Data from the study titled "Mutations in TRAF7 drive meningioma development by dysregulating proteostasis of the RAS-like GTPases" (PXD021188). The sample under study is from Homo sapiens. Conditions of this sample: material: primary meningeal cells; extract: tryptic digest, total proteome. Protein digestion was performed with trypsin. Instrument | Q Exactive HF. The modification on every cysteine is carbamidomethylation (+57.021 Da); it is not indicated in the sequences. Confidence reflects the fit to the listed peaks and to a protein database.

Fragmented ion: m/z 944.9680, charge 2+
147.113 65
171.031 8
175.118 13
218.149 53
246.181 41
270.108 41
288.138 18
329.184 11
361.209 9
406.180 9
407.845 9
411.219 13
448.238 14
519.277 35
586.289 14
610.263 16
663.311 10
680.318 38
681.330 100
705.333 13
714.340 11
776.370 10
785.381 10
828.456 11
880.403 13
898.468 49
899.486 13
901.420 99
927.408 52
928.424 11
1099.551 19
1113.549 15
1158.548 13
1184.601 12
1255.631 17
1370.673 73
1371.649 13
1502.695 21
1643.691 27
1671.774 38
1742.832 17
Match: TREAQQALGSAAADATEAK
Conf.: secure, 99%
Monoisotopic mass: 1887.9286 Da; Intensity explained: 44%; Taxon: Homo sapiens; Residues whose order the peaks leave open: T1-Q5, G9-A11, T16-E17
Assignments:
147.113 65 y1
171.031 8 none
175.118 13 none
218.149 53 y2
246.181 41 none
270.108 41 none
288.138 18 none
329.184 11 y3-H2O
361.209 9 none
406.180 9 none
407.845 9 none
411.219 13 none
448.238 14 y4
519.277 35 y5
586.289 14 b5
610.263 16 none
663.311 10 none
680.318 38 none
681.330 100 none
705.333 13 y7
714.340 11 b6
776.370 10 y8
785.381 10 b7
828.456 11 none
880.403 13 none
898.468 49 b8
899.486 13 none
901.420 99 none
927.408 52 none
928.424 11 none
1099.551 19 none
1113.549 15 b11
1158.548 13 y13-NH3
1184.601 12 b12
1255.631 17 b13
1370.673 73 b14
1371.649 13 none
1502.695 21 none
1643.691 27 none
1671.774 38 b17
1742.832 17 b18